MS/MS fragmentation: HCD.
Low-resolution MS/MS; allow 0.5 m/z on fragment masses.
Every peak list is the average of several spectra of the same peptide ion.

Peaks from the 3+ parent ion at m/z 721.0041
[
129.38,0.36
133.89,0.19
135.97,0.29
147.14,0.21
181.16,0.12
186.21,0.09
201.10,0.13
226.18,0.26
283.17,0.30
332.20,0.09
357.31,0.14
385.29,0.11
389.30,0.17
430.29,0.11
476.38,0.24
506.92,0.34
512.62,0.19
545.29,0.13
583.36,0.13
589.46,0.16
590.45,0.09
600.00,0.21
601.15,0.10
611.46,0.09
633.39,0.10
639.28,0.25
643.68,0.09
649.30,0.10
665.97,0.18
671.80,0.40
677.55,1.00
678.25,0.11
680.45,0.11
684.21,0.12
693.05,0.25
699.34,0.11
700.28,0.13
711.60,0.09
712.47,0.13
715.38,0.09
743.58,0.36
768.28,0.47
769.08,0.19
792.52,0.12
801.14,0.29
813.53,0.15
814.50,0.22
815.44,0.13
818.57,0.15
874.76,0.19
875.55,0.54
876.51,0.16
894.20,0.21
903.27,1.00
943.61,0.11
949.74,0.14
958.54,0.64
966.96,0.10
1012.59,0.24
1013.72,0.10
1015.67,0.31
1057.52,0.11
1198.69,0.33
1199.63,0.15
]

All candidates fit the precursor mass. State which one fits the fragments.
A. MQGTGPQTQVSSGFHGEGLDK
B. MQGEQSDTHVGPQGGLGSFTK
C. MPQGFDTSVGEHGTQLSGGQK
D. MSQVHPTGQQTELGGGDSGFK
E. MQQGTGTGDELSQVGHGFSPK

MPQGFDTSVGEHGTQLSGGQK, labeled C.

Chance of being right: 99%
Ions assigned:
147.14: y1+
201.10: a2+
332.20: y3+
357.31: b3+
389.30: y4+
476.38: y5+
506.92: y10++
589.46: y6+
600.00: y12++
649.30: y13++
677.55: y20+++
693.05: y14++
715.38: precursor-H2O+++
743.58: y15++
801.14: y16++
818.57: y8+
874.76: y17++
875.55: y9+
876.51: y9+ iso1
903.27: y18++
966.96: y19++
1012.59: y10+
1013.72: y10+ iso1
1015.67: y20++
1198.69: y12+
1199.63: y12+ iso1